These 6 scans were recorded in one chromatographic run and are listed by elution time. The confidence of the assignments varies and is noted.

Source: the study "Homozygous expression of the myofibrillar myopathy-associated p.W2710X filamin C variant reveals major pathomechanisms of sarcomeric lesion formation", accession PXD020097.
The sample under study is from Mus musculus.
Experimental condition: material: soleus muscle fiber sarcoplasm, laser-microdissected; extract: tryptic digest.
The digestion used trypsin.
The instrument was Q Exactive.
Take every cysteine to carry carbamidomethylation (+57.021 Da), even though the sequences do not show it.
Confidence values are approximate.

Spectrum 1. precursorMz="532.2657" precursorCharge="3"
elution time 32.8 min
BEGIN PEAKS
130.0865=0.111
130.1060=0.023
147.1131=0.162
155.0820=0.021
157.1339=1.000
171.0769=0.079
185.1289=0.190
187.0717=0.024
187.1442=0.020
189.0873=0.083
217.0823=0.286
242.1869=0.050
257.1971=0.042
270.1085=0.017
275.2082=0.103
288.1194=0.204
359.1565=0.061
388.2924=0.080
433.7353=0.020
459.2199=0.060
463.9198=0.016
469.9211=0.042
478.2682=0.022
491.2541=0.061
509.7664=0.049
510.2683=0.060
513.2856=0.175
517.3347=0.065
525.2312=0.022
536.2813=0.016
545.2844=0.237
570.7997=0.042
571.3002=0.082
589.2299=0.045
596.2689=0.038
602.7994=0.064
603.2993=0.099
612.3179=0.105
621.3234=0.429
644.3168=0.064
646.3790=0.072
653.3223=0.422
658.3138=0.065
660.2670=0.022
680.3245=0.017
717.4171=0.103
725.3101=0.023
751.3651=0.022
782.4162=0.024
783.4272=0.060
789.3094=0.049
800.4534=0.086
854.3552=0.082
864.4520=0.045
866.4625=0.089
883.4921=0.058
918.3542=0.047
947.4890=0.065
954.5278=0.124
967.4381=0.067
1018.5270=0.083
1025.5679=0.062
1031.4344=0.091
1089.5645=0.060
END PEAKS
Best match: no peptide assigned

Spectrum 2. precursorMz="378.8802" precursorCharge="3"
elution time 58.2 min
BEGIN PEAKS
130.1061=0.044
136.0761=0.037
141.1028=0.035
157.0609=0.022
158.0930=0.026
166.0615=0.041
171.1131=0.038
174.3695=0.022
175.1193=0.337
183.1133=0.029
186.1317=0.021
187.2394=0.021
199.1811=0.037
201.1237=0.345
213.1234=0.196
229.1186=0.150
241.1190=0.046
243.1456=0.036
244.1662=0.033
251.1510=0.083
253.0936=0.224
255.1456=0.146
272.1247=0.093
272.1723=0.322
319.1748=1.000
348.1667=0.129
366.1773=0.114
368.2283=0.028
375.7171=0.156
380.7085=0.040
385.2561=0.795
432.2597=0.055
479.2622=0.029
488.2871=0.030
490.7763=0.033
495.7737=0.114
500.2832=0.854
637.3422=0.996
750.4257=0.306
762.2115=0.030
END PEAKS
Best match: no peptide assigned

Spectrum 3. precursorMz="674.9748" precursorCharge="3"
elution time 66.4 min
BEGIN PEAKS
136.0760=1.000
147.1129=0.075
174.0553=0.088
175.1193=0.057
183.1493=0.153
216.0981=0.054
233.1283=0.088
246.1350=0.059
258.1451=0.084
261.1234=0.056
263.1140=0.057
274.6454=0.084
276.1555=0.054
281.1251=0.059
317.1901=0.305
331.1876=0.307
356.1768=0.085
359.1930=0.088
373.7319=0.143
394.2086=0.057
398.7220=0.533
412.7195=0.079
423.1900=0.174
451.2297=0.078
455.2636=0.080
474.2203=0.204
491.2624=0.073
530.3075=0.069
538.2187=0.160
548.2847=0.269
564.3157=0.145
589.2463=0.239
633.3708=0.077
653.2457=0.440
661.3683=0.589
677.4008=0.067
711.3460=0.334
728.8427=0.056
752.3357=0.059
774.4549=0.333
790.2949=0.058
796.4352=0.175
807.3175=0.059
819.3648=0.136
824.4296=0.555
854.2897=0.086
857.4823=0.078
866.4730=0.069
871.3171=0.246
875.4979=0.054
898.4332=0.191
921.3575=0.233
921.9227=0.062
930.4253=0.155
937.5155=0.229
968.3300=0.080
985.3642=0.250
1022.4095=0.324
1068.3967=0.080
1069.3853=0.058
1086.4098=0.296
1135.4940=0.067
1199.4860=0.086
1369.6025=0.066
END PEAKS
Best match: unknown

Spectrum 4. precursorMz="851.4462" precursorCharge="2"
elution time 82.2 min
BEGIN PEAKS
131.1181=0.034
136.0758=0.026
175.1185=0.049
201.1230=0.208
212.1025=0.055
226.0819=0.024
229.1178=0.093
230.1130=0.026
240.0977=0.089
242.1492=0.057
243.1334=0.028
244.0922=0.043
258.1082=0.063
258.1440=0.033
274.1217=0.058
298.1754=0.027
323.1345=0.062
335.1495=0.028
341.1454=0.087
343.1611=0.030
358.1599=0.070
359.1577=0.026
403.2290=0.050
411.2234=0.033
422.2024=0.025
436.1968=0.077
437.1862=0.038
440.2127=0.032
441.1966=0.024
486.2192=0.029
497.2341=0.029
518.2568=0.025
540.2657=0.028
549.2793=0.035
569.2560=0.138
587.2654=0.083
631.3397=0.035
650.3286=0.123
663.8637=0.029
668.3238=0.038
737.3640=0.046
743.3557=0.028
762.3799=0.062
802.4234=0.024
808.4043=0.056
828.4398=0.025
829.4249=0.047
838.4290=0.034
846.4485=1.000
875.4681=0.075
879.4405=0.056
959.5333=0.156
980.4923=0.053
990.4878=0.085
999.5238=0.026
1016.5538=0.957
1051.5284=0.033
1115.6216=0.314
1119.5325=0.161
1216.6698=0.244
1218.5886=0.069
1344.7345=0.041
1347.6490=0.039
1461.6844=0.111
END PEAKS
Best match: DIEQTVGLPVTLTCR
Match confidence: 99%
Intensity explained: 74%
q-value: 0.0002
Peak annotations: 175.12: y1, 201.12: a2, 212.10: internal-QT-H2O, 229.12: b2, 230.11: internal-QT, 240.10: internal-EQ-H2O, 243.13: internal-IE, 258.11: internal-EQ, 258.14: internal-TVG, 298.18: internal-PVT, 335.15: y2, 341.15: internal-EQT-H2O, 358.16: b3, 359.16: internal-EQT, 436.20: y3, 486.22: b4, 549.28: y4, 569.26: b5-H2O, 587.27: b5, 650.33: y5, 663.86: y12-H2O^2, 668.32: b6-H2O, 743.36: b7, 828.44: y7-H2O, 829.42: y7-NH3, 838.43: b8-H2O, 846.45: y7, 959.53: y8, 999.52: y9-NH3, 1016.55: y9, 1115.62: y10, 1216.67: y11, 1344.73: y12
Likely also present: LQNEIEDLMVDVER, charge 2, m/z 851.92; its peaks: 242.15: b2, 403.23: y3, 518.26: y4, 1347.65: y11, 1461.68: y12

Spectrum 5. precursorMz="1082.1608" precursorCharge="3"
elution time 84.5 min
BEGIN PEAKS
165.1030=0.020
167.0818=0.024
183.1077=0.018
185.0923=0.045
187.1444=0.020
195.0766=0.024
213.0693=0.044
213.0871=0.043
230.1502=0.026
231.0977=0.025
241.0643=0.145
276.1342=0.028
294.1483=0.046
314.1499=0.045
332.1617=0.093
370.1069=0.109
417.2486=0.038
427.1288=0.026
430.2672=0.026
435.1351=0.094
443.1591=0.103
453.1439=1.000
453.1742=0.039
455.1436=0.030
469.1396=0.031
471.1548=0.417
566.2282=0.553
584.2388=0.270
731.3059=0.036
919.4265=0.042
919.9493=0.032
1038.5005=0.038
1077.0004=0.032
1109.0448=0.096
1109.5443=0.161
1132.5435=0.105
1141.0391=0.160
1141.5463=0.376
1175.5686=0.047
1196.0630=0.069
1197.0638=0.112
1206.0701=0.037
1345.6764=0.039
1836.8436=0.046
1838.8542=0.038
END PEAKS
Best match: no confident match

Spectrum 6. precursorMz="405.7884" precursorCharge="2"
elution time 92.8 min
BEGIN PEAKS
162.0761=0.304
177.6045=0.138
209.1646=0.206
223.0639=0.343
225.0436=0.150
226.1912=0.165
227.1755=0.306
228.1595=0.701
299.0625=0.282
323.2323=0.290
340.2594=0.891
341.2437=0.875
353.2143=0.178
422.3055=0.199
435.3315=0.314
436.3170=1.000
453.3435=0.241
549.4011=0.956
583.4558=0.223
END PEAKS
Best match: not identified